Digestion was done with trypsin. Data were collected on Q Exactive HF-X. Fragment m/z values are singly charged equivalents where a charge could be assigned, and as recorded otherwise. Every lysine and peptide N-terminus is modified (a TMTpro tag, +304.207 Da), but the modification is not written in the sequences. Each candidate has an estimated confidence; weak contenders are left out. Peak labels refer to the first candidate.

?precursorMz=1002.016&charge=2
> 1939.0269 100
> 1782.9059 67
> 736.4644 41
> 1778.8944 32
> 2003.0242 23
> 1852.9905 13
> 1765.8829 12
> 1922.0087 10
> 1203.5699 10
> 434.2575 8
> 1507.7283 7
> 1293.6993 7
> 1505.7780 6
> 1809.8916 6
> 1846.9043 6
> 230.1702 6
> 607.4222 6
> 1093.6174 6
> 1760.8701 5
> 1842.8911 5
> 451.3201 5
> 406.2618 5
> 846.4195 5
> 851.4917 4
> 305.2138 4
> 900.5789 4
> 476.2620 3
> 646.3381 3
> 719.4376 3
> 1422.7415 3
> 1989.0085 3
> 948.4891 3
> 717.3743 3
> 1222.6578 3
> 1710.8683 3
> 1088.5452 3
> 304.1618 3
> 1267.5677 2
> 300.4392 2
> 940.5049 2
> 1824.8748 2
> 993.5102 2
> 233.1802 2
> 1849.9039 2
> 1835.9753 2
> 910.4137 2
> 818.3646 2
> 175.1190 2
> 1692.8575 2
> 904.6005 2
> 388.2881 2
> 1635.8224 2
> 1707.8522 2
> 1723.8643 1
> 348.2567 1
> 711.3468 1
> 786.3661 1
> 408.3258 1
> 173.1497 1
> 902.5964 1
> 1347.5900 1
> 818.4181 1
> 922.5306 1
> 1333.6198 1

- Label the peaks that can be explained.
  451.3201: y1 +K, 607.4222: y2 +R, 736.4644: y3 +E, 851.4917: y4 +D, 1093.6174: y6 +LE, 1222.6578: y7 +E, 1293.6993: y8 +A, 1422.7415: y9 +E, 434.2575: b1 +E, 910.4137: b5, 1267.5677: b8 +LED, 719.4376: y3-NH3, 1505.7780: y10-CH4SO, 646.3381: b3-CH4SO, 717.3743: b4-CH4SO, 846.4195: b5-CH4SO, 1088.5452: b7-CH4SO, 1203.5699: b8-CH4SO, 406.2618: a1, 993.5102: p-NH3^2, 2003.0242: p, 305.2138: tag ion

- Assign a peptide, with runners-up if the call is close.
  {"EM(ox)EAELEDERK": 0.99}

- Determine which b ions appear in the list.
  b1, b5 and b8.

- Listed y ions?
  y1, y2, y3, y4, y6, y7, y8 and y9.